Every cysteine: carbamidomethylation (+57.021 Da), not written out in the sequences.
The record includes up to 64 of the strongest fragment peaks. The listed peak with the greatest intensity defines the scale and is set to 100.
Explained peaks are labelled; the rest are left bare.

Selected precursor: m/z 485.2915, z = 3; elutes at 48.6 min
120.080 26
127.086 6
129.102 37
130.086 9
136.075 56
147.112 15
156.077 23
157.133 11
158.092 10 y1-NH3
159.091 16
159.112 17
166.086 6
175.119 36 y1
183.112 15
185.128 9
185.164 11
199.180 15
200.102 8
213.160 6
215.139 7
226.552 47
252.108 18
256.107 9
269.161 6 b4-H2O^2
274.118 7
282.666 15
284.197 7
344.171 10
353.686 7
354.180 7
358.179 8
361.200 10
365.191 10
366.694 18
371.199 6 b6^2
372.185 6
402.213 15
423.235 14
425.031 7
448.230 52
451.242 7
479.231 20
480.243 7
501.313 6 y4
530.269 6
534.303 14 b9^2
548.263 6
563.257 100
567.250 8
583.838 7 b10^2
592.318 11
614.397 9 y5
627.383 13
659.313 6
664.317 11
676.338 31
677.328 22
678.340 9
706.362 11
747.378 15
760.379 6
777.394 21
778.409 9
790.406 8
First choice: RRELGEVLNVIR [0.90]
Modifications: none | Calculated mass: 1452.8525 Da | Precursor error: +0.1 ppm | Matched intensity: 10% | Backbone bonds with an ion: 6 of 11 | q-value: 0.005 | Protein match: DUF2179 domain-containing protein (Ferpe_0217, H9UA25) | Position in protein: 255-266 | Taxon: Fervidobacterium pennivorans | Residues whose order the peaks leave open: R1-E6

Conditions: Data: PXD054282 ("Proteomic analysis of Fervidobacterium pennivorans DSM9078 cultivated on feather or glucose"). The biological source of the sample is Fervidobacterium pennivorans DSM 9078. Conditions of this sample: strain: DSM 9078; genome: CP003260. Enzyme used for proteolysis: trypsin. The peptides were measured on Orbitrap Exploris 480.